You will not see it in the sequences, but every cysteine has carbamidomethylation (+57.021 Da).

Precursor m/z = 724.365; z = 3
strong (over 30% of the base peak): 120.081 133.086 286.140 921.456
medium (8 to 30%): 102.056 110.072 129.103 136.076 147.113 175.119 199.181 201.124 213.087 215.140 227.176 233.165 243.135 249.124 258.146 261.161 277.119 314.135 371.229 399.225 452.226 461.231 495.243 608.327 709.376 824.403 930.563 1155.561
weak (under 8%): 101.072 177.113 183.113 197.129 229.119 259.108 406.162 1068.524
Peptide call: GDLLIEFEVSFPDTISSSSK (confident, 99%)
Calculated monoisotopic mass: 2170.0681 Da | Matched intensity: 82% | Bond coverage: 10 of 19 | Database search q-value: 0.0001 | Protein's organism: Homo sapiens | Measured neutral mass: 2170.073 Da | Order not shown by the fragments: G1-L3, I5-V9
Interpreted peaks: 147.11 = y1 | 495.24 = y5 | 608.33 = y6 | 709.38 = y7 | 824.40 = y8 | 921.46 = y9 | 461.23 = y9 2+ | 1068.52 = y10 | 1155.56 = y11 | 286.14 = b3 | 399.23 = b4 | 129.10 = y1-H2O | 452.23 = y9-H2O 2+ | 258.15 = a3 | 371.23 = a4 | 183.11 = int IS-H2O | 197.13 = int TI-H2O | 199.18 = int LL-CO | 201.12 = int IS | 213.09 = int PD | 215.14 = int TI | 227.18 = int LL | 229.12 = int DL | 243.14 = int IE | 249.12 = int EF-CO | 259.11 = int EF-H2O | 277.12 = int EF | 314.14 = int PDT | 406.16 = int EFE | 102.06 = Imm-E | 120.08 = Imm-F

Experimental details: Taxon: Homo sapiens. Sample conditions: strain: U2OS; material: cells; treatment: MG132 (proteasome inhibitor); dose: 10 µM; time: 4 h; medium: DMEM with 10% fetal bovine serum; extract: diGly (K-ε-GG) antibody enrichment; fraction: pool P1. The protease here was trypsin. MS/MS on Q Exactive, fragmentation by HCD.